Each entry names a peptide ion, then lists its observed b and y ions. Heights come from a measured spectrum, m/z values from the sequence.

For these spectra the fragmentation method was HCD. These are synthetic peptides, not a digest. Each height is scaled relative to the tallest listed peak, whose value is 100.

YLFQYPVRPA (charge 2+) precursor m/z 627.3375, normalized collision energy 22
- 539.330, 100 [y5]
- 702.393, 70 [y6]
- 977.520, 60 [y8]
- 277.155, 47 [b2]
- 489.264, 47 [y8(2+)]
- 830.452, 38 [y7]
- 715.345, 30 [b5]
- 552.282, 22 [b4]
- 424.223, 15 [b3]
- 187.108, 12 [y2]
- 534.287, 12 [b8(2+)]
- 1067.567, 12 [b8]
- 343.209, 9 [y3]
- 911.466, 5 [b7]
- 545.806, 4 [y9(2+)]
- 415.730, 3 [y7(2+)]
- 1090.604, 3 [y9]
- 442.277, 2 [y4]
- 351.700, 1 [y6(2+)]

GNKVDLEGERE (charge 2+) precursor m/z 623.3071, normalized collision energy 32
- 847.379, 100 [y7]
- 946.448, 70 [y8]
- 732.352, 36 [y6]
- 490.226, 23 [y4]
- 399.235, 22 [b4]
- 537.775, 20 [y9(2+)]
- 619.268, 19 [y5]
- 300.167, 6 [b3]
- 514.262, 6 [b5]
- 1074.543, 6 [y9]
- 304.162, 5 [y2]
- 172.072, 4 [b2]
- 627.346, 2 [b6]
- 433.204, 1 [y3]
- 594.796, 1 [y10(2+)]

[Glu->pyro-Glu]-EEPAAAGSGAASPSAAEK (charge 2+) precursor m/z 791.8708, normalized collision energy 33
- 409.172, 100 [b4]
- 480.209, 62 [b5]
- 1032.496, 59 [y12]
- 602.314, 53 [y6]
- 338.135, 52 [b3]
- 689.346, 29 [y7]
- 1103.533, 28 [y13]
- 760.384, 25 [y8]
- 888.442, 25 [y10]
- 551.246, 19 [b6]
- 975.474, 14 [y11]
- 147.113, 9 [y1]
- 347.193, 9 [y3]
- 608.267, 9 [b7]
- 671.833, 8 [y16(2+)]
- 418.230, 7 [y4]
- 831.421, 7 [y9]
- 1174.570, 7 [y14]
- 241.082, 4 [b2]
- 276.155, 4 [y2]
- 505.262, 3 [y5]
- 1245.607, 3 [y15]
- 587.789, 2 [y14(2+)]
- 752.321, 2 [b9]
- 823.358, 2 [b10]

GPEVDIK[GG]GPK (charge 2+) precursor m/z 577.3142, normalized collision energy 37
- 771.436, 100 [y6]
- 284.124, 91 [b3]
- 155.081, 90 [b2]
- 870.504, 84 [y7]
- 301.187, 76 [y3]
- 999.547, 59 [y8]
- 543.325, 56 [y4]
- 656.409, 52 [y5]
- 147.113, 22 [y1]
- 244.166, 21 [y2]
- 548.803, 12 [y9(2+)]
- 383.193, 6 [b4]
- 498.219, 6 [b5]